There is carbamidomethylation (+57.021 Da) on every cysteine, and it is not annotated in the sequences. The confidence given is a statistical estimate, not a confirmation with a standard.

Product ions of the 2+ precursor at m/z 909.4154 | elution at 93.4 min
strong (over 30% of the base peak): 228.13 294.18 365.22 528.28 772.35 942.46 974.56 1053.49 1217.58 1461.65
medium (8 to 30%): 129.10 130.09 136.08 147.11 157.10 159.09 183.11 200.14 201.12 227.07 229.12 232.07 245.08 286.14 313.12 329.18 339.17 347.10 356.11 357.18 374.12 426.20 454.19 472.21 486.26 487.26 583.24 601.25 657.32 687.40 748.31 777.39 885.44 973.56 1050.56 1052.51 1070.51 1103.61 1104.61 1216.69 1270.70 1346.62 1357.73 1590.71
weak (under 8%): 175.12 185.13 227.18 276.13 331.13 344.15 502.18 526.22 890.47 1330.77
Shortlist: {"AGVEDEFQGLDEYAFK": 0.99}
PTMs: none
Chemical formula: C82H116N18O29
Intensity explained: 72%
Precursor neutral mass: 1816.816 Da
Residues whose order the peaks leave open: A1-V3
Assigned peaks: y8 942.46, y10 1217.58, y9-17 1053.49, b3 228.13, y2 294.18, y12 1461.65, y6 772.35, y3 365.22, y4 528.28, y1 147.11, y9 1070.51, y1-18 129.10, y5 657.32, y11 1346.62, int(ED) 245.08, imm Y 136.08, b4 357.18, b5 472.21, y13 1590.71, int(VE) 229.12, b5-18 454.19, int(VE-28) 201.12, int(EDE-18) 356.11, int(GV) 157.10, y7 885.44, a4 329.18, y1-17 130.09, y9-18 1052.51, b6-18 583.24, b6 601.25, b4-18 339.17, int(GVE) 286.14, int(EDE) 374.12, int(ED-18) 227.07, b7 748.31, a3 200.14, int(FQ) 276.13, int(VED) 344.15

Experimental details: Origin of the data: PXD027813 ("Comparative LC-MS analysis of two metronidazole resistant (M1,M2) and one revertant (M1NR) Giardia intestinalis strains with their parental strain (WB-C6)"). The sample was prepared from Giardia lamblia ATCC 50803. The sample: material: trophozoite cells; medium: TYI-S-33; strain: WB-C6; genotype: parental, metronidazole sensitive. Protein digestion was performed with trypsin. Fragmentation: HCD; instrument: Q Exactive Plus.